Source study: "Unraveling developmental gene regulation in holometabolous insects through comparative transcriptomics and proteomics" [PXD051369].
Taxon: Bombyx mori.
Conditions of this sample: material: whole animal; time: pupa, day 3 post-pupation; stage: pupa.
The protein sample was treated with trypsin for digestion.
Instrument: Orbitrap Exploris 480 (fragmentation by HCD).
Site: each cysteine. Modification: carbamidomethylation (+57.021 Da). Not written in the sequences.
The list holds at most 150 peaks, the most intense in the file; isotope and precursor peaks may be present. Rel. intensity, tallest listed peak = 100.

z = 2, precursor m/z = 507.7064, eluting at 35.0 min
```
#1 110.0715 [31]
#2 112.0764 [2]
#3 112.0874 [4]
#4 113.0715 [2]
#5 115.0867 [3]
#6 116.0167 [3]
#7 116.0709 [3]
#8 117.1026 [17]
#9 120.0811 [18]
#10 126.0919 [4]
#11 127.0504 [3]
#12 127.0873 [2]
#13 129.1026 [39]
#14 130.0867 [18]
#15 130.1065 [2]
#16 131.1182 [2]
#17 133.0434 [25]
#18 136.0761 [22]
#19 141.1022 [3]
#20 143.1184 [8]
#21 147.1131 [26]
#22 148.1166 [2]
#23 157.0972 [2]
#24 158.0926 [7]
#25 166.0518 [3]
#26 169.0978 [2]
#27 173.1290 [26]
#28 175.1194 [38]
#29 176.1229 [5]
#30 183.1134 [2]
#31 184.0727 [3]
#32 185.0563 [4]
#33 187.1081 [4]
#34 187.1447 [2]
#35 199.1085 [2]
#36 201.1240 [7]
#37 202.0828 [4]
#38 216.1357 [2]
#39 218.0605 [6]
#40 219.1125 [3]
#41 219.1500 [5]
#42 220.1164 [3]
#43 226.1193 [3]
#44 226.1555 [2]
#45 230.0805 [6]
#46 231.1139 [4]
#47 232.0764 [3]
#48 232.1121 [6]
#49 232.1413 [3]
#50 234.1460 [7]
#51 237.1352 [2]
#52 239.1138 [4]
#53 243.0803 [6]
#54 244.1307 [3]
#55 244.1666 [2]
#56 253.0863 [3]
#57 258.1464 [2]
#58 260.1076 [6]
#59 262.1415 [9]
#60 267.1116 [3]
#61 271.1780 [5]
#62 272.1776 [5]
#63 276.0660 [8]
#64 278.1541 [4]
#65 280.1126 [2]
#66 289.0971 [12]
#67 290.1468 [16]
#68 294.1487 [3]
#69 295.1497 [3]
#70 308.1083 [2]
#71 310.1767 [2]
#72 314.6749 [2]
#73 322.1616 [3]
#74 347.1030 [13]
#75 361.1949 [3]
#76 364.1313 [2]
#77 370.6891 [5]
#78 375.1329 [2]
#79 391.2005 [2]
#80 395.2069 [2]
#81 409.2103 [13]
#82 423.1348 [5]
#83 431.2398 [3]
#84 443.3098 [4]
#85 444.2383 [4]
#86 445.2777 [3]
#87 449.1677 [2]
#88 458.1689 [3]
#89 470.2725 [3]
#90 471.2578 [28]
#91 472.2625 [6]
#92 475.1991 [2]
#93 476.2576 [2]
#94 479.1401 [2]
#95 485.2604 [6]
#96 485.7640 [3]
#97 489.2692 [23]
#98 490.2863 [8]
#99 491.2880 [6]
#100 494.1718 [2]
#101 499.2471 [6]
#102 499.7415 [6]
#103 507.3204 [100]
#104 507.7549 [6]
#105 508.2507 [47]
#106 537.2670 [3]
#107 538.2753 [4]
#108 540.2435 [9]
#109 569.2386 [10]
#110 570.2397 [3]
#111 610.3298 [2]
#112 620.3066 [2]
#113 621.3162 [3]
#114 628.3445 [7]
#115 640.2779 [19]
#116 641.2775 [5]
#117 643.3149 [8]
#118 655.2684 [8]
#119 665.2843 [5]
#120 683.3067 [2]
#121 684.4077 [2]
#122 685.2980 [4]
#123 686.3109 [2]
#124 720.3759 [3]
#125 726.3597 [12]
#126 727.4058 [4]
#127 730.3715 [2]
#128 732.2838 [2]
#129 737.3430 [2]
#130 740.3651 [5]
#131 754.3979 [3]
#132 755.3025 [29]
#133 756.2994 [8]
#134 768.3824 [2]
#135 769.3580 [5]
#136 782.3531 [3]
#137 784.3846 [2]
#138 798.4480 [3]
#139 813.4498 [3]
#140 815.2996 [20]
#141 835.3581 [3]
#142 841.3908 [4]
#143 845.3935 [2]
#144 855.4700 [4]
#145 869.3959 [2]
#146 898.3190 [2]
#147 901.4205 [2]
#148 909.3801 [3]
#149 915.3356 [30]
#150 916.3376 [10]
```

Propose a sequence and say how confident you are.
VCDACFDK
Posterior probability: 99%
Other possibilities: nothing close

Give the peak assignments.
y1 147.1131; y2 262.1415; y3 409.2103; y4 569.2386; y5 640.2779; y6 755.3025; y7 915.3356; y7(2+) 458.1689; b2 260.1076; b3 375.1329; y1-H2O 129.1026; y1-NH3 130.0867; y2-H2O 244.1307; y3-H2O 391.2005; y7-NH3 898.3190; y7-H2O(2+) 449.1677; a2 232.1121; int. CDA 347.1030; int. CFD 423.1348; int. DACF 494.1718; imm. F 120.0811; imm. C(cam) 133.0434; y1-H2O iso1 130.1065; y1 iso1 148.1166; y4 iso1 570.2397; y5 iso1 641.2775; y6 iso1 756.2994; y7 iso1 916.3376

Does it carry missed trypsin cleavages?
The peptide contains none.

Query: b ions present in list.
b2 and b3.